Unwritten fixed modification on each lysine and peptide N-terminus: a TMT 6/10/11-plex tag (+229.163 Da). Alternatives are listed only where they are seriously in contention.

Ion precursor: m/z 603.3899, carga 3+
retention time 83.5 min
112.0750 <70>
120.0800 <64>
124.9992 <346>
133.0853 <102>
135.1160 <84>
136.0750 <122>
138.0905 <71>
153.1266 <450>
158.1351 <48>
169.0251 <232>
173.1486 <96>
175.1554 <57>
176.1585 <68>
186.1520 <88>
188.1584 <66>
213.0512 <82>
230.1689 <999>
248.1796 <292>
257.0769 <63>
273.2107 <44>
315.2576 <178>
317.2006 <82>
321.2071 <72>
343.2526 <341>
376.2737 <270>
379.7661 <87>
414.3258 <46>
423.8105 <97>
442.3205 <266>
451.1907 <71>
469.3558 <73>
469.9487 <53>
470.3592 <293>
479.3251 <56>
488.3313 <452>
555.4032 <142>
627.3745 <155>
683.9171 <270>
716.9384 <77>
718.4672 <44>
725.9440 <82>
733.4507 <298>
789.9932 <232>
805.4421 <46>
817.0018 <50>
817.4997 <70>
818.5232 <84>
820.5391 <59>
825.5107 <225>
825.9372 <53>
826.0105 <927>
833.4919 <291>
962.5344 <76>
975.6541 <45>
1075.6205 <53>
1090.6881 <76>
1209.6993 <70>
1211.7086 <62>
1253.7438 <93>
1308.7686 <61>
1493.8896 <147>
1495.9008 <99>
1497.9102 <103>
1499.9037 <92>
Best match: LVLYDEIKK (toss-up); or LVLYDELKK (toss-up)
These differ only by I and L, which have the same mass.
Measured neutral mass: 1807.148 Da
Peak labels for the leading candidate: 376.2737 [y1+], 423.8105 [y3++], 975.6541 [y4+], 488.3313 [y4++], 1090.6881 [y5+], 1253.7438 [y6+], 627.3745 [y6++], 683.9171 [y7++], 733.4507 [y8++], 343.2526 [b1+], 442.3205 [b2+], 555.4032 [b3+], 718.4672 [b4+], 833.4919 [b5+], 962.5344 [b6+], 1075.6205 [b7+], 716.9384 [b8++], 479.3251 [y4-H2O++], 315.2576 [a1+], 414.3258 [a2+], 136.0750 [imm(Y)], 230.1689 [cleaved tag]

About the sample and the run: Sample from Homo sapiens. The sample: strain: SK-MEL-28; material: melanoma cells. Digestion of the proteins employed trypsin. Fragment spectra were generated by HCD and measured on Orbitrap Exploris 480.